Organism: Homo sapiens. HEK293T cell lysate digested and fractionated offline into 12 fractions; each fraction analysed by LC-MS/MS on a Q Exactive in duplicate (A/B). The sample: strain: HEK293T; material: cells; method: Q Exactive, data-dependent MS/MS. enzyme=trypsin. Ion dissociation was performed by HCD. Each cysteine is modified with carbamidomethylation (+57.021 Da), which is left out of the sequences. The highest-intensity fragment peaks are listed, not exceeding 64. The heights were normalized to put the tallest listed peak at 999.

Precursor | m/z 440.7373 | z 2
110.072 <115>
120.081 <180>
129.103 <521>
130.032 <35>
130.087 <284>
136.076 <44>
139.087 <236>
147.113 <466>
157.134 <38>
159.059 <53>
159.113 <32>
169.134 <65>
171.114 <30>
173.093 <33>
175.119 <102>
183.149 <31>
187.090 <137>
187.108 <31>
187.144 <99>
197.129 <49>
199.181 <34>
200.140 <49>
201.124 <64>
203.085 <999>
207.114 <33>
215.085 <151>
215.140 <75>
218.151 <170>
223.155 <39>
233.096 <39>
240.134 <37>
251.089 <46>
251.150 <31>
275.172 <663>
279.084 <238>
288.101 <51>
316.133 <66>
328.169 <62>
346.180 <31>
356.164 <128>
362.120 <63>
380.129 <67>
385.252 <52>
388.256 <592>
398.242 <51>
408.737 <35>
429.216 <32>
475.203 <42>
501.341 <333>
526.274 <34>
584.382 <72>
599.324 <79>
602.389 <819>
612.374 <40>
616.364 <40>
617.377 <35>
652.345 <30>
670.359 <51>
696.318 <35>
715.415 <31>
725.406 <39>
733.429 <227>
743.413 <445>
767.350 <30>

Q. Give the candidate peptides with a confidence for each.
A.
  M[Oxidation]MTILGAK - 99%

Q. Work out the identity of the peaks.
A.
147.11,y1
218.15,y2
275.17,y3
388.26,y4
501.34,y5
602.39,y6
733.43,y7
279.08,b2
380.13,b3
129.10,y1-H2O
130.09,y1-NH3
200.14,y2-H2O
201.12,y2-NH3
584.38,y6-H2O
715.42,y7-H2O
215.09,b2-CH4SO
316.13,b3-CH4SO
362.12,b3-H2O
429.22,b4-CH4SO
475.20,b4-H2O
599.32,b6-CH4SO
670.36,b7-CH4SO
251.09,a2
408.74,parent-CH4SO++
171.11,int LG
187.14,int TI-CO
197.13,int TI-H2O
215.14,int TI
233.10,int MT
328.17,int MTI-H2O
346.18,int MTI

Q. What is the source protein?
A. Chromodomain-helicase-DNA-binding protein 3 (CHD3, Q12873), residues 185 to 192.

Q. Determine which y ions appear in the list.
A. y1, y2, y3, y4, y5, y6 and y7.

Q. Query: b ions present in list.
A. b2 and b3.

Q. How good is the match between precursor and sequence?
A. The calculated value is m/z 440.7352, and the resulting error is +4.8 ppm.